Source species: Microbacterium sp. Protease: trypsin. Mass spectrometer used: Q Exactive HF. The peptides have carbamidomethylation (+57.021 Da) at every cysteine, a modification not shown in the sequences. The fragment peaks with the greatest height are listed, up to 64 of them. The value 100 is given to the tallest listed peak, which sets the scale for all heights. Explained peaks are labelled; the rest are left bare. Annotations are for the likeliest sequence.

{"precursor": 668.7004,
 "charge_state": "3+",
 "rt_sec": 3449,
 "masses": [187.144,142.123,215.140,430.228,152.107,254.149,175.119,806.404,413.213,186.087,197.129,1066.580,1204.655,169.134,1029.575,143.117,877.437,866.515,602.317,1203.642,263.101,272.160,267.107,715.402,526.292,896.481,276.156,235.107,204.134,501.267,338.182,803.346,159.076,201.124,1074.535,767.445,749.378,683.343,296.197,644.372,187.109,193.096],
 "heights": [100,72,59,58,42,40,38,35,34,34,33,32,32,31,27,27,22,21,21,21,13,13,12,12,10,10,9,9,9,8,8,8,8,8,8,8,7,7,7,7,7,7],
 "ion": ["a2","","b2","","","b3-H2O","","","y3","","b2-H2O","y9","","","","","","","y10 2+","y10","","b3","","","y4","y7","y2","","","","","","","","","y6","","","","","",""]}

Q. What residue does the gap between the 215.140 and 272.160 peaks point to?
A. The residue mass of glycine (G) is 57.021, which matches the gap of 57.020.

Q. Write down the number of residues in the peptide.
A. It has 18 residues.

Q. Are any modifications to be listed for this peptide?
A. No, none.

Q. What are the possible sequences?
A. LTGLTESVHGLELQIHEK
Probability: 99%
Probable co-eluting peptide: ANVTKPVVGYVAGFTAPEGK [z=3] - b2 = 186.087; y2 = 204.134; y4 = 430.228; y5 = 501.267; y7 = 749.378; y8 = 806.404; y9 = 877.437; b10 = 1029.575